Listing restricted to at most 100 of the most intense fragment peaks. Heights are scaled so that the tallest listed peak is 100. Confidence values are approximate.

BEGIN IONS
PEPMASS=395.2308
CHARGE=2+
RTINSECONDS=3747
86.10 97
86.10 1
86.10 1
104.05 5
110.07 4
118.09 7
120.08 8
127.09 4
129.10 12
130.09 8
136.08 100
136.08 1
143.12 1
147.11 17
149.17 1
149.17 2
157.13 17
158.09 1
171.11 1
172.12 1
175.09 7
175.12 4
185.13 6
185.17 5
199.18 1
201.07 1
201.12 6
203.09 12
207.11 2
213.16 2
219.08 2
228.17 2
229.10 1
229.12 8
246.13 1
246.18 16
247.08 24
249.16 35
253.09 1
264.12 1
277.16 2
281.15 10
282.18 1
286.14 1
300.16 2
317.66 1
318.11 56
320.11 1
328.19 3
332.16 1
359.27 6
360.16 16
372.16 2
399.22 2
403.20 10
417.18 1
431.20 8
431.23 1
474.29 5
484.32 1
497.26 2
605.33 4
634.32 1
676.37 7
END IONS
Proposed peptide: IAMDLVK (confident)
Mods: none; Calculated monoisotopic mass: 788.4466 Da; Mass error: +0.6 ppm; Share of listed intensity explained: 51%; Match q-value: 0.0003; Protein's organism: Fusobacterium nucleatum; Observed mass: 788.447 Da; Order not shown by the fragments: none
Annotated peaks: 86.10 (immonium L/I), 104.05 (immonium M), 129.10 (y(1)-H2O+), 130.09 (y(1)-NH3+), 147.11 (y(1)+), 157.13 (a(2)+), 185.13 (b(2)+), 228.17 (y(2)-H2O+), 246.18 (y(2)+), 318.11 (int AMD), 328.19 (int DLV), 359.27 (y(3)+), 360.16 (int MDL), 403.20 (a(4)+), 431.20 (b(4)+), 474.29 (y(4)+), 605.33 (y(5)+), 676.37 (y(6)+)

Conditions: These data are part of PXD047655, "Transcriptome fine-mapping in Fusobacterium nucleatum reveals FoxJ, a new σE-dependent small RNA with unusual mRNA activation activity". The sample was taken from Fusobacterium nucleatum subsp. nucleatum ATCC 23726. Sample details: strain: ATCC 23726; material: cells; genome: NZ_CP028109.1. The proteins underwent trypsin digestion. Measured on Orbitrap Fusion (HCD).